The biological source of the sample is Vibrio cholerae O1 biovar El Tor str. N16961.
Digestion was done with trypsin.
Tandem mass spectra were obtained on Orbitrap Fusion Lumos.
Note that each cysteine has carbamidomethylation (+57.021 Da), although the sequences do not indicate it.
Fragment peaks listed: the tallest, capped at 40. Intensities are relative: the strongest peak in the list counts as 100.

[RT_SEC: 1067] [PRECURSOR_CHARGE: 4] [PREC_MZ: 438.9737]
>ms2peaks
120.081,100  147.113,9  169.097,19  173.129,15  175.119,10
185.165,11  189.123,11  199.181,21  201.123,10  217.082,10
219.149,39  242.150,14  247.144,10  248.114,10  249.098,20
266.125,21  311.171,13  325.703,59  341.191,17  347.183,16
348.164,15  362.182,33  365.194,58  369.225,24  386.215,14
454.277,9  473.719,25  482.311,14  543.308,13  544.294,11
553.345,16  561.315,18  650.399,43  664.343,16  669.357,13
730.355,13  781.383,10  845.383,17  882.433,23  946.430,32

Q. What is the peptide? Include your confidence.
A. QHVPVFVTDEM(ox)IGHK, secure, 99%

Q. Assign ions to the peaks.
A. 147.113: y1, 341.191: y3, 454.277: y4, 730.355: y6, 845.383: y7, 946.430: y8, 473.719: y8++, 266.125: b2, 365.194: b3, 561.315: b5, 781.383: y7-CH4SO, 882.433: y8-CH4SO, 248.114: b2-H2O, 249.098: b2-NH3, 347.183: b3-H2O, 348.164: b3-NH3, 543.308: b5-H2O, 544.294: b5-NH3, 173.129: internal VT-CO, 201.123: internal VT, 217.082: internal TD, 219.149: internal VF-CO, 247.144: internal VF, 120.081: immonium F

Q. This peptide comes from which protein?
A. Small ribosomal subunit protein uS19 (rpsS, Q9KNY8), residues 56 to 70.

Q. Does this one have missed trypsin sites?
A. No site was missed.

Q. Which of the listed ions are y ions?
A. y1, y3, y4, y6, y7 and y8.